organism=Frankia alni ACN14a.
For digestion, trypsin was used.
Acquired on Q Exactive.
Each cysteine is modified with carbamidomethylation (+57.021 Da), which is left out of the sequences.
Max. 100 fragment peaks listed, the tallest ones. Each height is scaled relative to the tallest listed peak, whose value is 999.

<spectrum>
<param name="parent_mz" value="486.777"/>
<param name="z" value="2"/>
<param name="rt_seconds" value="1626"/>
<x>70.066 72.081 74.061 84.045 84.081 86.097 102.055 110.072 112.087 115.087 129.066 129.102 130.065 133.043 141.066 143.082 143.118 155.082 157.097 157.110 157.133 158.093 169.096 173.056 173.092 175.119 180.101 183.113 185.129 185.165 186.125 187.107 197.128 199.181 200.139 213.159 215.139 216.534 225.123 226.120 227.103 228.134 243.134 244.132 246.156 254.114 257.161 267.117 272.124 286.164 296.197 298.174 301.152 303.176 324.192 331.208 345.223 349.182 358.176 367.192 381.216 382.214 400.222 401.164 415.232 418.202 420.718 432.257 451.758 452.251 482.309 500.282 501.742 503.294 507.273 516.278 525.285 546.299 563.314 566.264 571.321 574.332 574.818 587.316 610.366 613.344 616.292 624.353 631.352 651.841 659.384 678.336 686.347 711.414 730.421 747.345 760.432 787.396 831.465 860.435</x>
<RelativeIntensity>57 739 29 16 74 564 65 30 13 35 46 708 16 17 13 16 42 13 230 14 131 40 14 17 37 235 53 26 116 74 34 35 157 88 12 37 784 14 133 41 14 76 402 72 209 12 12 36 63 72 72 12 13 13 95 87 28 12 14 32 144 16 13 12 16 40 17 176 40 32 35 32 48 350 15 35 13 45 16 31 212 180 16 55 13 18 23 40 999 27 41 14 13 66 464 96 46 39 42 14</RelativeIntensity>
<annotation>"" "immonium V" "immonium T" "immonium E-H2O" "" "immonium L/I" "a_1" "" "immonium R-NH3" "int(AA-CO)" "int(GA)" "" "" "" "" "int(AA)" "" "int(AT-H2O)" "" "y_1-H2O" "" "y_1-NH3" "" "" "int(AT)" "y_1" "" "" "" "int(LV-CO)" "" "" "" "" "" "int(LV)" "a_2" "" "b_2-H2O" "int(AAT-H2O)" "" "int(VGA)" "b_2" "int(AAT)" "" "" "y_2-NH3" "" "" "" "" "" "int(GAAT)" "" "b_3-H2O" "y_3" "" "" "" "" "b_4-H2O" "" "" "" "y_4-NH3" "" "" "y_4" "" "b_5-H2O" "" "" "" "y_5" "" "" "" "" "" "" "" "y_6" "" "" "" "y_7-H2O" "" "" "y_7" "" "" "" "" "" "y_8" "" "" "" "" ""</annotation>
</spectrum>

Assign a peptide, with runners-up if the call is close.
ELVGAATGVR - 0.99
Probable second peptide in the scan: GVDGVEAATLKGDAR, charge 3, m/z 486.92; its peaks: b_2 157.097, y_2 246.156, b_3 272.124, y_4 418.202, y_5 546.299, y_6 659.384, y_7 760.432, y_8 831.465